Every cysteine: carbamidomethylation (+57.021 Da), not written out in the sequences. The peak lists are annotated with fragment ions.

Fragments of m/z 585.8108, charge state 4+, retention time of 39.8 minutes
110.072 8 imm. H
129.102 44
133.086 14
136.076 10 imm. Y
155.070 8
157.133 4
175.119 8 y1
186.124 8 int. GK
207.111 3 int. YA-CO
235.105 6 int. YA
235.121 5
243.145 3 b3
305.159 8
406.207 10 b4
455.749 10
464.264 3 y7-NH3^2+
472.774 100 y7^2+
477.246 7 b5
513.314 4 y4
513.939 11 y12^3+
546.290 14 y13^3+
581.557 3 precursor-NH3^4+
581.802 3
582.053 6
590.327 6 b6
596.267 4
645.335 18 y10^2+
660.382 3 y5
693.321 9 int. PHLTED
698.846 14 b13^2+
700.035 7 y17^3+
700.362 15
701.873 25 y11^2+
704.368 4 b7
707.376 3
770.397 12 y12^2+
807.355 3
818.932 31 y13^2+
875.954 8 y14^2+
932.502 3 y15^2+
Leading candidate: GGKYAINPHLTEDQRFPQLR
Certainty: 0.99
Alternative assignments: none
Error: +0.3 ppm; Source protein: RNA-binding protein NOB1 (NOB1, Q9ULX3); Organism: Homo sapiens; Measured neutral mass: 2339.214 Da; Order not shown by the fragments: G1-K3, T11-D13, Q14-R15, P17-L19

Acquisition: Sample source (organism): Homo sapiens. Protein cleavage by trypsin. Peptide fragmentation: HCD.